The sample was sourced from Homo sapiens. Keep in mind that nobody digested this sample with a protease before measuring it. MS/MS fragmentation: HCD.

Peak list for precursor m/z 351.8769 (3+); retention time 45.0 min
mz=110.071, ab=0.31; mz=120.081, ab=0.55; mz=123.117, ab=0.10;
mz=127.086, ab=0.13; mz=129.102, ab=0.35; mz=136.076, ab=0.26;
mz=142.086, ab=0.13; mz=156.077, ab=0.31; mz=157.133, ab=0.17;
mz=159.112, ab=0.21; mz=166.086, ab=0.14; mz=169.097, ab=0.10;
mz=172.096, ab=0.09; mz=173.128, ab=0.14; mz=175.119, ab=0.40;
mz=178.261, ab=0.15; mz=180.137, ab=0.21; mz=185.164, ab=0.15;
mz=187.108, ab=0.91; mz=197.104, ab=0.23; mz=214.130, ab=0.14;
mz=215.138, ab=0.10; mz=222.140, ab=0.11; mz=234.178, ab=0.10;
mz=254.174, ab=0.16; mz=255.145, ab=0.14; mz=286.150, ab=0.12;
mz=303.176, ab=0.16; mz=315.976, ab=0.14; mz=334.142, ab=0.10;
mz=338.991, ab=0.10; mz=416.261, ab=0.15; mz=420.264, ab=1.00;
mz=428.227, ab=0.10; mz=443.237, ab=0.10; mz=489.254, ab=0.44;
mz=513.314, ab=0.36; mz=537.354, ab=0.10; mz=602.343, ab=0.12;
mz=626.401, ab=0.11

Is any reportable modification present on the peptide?
No, nothing to report.

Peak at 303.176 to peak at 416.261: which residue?
Delta = 113.085; match: leucine or isoleucine (L/I) (residue mass 113.084).

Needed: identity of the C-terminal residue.
Arginine, R.

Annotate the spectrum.
y1: 175.119
a2: 187.108
y2-NH3: 286.150
y2: 303.176
y3: 416.261
y7²⁺: 420.264
b4: 428.227
y4: 513.314
y5: 626.401

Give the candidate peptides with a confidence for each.
DVGRIPLQR (99%)